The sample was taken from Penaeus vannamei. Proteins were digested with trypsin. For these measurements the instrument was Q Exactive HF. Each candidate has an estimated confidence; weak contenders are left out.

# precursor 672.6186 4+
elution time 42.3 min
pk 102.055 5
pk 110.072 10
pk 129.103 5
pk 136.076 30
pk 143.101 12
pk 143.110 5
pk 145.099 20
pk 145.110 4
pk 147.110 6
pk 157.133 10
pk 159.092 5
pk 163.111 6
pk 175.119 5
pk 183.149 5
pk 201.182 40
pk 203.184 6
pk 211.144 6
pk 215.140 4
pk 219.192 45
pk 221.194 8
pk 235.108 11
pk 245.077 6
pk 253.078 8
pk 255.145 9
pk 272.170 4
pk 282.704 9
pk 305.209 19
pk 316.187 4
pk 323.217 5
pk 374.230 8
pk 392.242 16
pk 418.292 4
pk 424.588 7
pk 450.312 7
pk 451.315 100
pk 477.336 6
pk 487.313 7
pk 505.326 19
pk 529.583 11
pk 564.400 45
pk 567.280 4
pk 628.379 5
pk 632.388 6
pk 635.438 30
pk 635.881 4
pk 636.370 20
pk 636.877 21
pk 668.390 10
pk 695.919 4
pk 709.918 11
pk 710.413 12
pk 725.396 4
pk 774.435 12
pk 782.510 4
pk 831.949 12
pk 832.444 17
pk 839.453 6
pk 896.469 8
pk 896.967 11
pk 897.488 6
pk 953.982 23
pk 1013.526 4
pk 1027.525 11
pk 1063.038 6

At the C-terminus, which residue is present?
That is lysine (K).

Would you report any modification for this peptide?
Yes, the peptide bears an iTRAQ 8-plex tag on the N-terminus, an iTRAQ 8-plex tag on K6 and an iTRAQ 8-plex tag on K15.

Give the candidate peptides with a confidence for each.
#1 (+304.21)-SIYGNK(+304.21)FEDENFALK(+304.21) 0.90

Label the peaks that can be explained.
imm(E) 102.055; imm(Y) 136.076; int ED 245.077; y2++ 282.704; tag ion 305.209; b1 392.242; y1 451.315; a2 477.336; b2-H2O 487.313; b2 505.326; y2 564.400; y3 635.438; b3 668.390; b7++ 709.918; b7++ 13C 710.413; b8++ 774.435; y4 782.510; b9++ 831.949; b9++ 13C 832.444; b5 839.453; b10++ 896.469; b10++ 13C 896.967

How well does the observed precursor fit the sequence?
A theoretical m/z of 672.6256 puts the error at -10.5 ppm.

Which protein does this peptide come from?
Peptidyl-prolyl cis-trans isomerase (C7M84_014842, G5D053), residues 77 to 91.